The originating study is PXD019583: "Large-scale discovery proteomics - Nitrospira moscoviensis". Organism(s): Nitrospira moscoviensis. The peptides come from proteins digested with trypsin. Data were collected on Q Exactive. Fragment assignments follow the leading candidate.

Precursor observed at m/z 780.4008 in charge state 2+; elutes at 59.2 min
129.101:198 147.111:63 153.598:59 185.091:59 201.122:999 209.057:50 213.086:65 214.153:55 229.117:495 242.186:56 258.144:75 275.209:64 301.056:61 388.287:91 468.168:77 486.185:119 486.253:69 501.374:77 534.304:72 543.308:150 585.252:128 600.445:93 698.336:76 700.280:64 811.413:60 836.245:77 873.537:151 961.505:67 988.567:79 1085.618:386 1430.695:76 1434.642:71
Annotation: y1 (147.111), y2 (275.209), y3 (388.287), y4 (501.374), y5 (600.445), y8 (873.537), y9 (988.567), y10 (1085.618), y10^2+ (543.308), b2 (229.117), y1-H2O (129.101), y10-H2O^2+ (534.304), b13-H2O^2+ (698.336), a2 (201.122), internal-DP-CO (185.091), internal-DP (213.086), internal-LK (242.186), internal-PDTGD (486.185), internal-PDTGDV (585.252)
Plausible peptides:
1. DLMDPDTGDVILKK (0.99)
Mods: none
Chemical formula: C67H114N16O24S
Backbone bonds with an ion: 9 of 13
Protein's organism: Nitrospira moscoviensis
Order not shown by the fragments: D1-L2, M3-D4, T7-D9